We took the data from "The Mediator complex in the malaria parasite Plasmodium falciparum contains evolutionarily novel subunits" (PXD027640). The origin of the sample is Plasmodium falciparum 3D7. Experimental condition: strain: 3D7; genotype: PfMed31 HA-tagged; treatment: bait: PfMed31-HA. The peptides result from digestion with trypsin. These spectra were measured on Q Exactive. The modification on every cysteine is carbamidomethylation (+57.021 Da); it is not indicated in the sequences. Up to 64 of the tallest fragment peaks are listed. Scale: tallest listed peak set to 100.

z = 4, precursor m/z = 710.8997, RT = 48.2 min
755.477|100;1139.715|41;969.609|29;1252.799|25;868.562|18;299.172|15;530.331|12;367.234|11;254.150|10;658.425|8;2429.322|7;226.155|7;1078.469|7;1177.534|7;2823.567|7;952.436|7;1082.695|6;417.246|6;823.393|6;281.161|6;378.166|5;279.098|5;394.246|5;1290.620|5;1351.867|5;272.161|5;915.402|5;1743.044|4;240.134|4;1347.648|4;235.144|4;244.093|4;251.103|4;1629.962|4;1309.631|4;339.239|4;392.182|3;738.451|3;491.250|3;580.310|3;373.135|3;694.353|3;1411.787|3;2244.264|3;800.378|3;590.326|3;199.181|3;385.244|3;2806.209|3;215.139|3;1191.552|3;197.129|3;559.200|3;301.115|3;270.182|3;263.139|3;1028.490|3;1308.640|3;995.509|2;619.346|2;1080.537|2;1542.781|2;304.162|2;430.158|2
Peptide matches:
1. QGLLGENEEKLDYVLGLTLPKLLER | confident, 99%
PTMs: none | Molecular formula: C128H214N32O40 | Error: +0.1 ppm | Backbone bonds with an ion: 15 of 24 | Observed mass: 2839.570 Da | Residues whose order the peaks leave open: Q1-L3, G5-K10, D12-Y13, E24-R25
Labelled peaks:
755.477|100 (y6);1139.715|41 (y10);969.609|29 (y8);1252.799|25 (y11);868.562|18 (y7);299.172|15 (b3);530.331|12 (y4);367.234|11 (unassigned);254.150|10 (int(GLT-H2O));658.425|8 (y5);2429.322|7 (y21);226.155|7 (int(PK));1078.469|7 (unassigned);1177.534|7 (unassigned);2823.567|7 (unassigned);952.436|7 (b9-H2O);1082.695|6 (y9);417.246|6 (y3);823.393|6 (b8-H2O);281.161|6 (b3-H2O);378.166|5 (int(DYV));279.098|5 (int(DY));394.246|5 (b4-H2O);1290.620|5 (unassigned);1351.867|5 (y12);272.161|5 (int(GLT));915.402|5 (unassigned);1743.044|4 (y15);240.134|4 (unassigned);1347.648|4 (unassigned);235.144|4 (int(YV-CO));244.093|4 (int(EN));251.103|4 (int(DY-CO));1629.962|4 (y14);1309.631|4 (b12-NH3);339.239|4 (int(LPK));392.182|3 (int(LDY));738.451|3 (y6-NH3);491.250|3 (int(LDYV));580.310|3 (b6-H2O);373.135|3 (int(ENE));694.353|3 (b7-H2O);1411.787|3 (unassigned);2244.264|3 (unassigned);800.378|3 (unassigned);590.326|3 (unassigned);199.181|3 (unassigned);385.244|3 (int(LGLT));2806.209|3 (unassigned);215.139|3 (int(LT));1191.552|3 (unassigned);197.129|3 (int(LT-H2O));559.200|3 (unassigned);301.115|3 (int(GEN));270.182|3 (int(VLG));263.139|3 (int(YV));1028.490|3 (unassigned);1308.640|3 (b12-H2O);995.509|2 (unassigned);619.346|2 (unassigned);1080.537|2 (b10-H2O);1542.781|2 (unassigned);304.162|2 (y2);430.158|2 (int(GENE))